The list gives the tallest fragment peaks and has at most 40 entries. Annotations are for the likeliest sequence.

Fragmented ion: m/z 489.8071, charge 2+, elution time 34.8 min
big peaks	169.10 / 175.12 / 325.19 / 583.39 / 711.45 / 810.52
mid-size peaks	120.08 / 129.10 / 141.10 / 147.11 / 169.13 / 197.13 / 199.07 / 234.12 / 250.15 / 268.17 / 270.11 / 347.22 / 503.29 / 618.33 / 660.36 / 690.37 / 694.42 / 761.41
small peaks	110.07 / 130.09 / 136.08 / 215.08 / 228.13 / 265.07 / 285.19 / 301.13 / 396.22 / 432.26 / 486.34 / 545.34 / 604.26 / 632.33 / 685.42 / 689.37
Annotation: y1 = 175.12; y4 = 486.34; y5 = 583.39; y6 = 711.45; y7 = 810.52; b2 = 169.10; b3 = 268.17; b4 = 396.22; y6-NH3 = 694.42; b3-H2O = 250.15; a2 = 141.10; int PV-CO = 169.13; int PV = 197.13; int VQ = 228.13; int PVQ = 325.19
Best hit: APVQPVVLR (confidence 99%)
Mods: none
Chemical formula: C45H79N13O11
Theoretical neutral mass: 977.6022 Da
Precursor mass error: -2.6 ppm
Bond coverage: 5 of 8
Observed mass: 977.600 Da

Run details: The biological source of the sample is Homo sapiens. Fragmentation: HCD.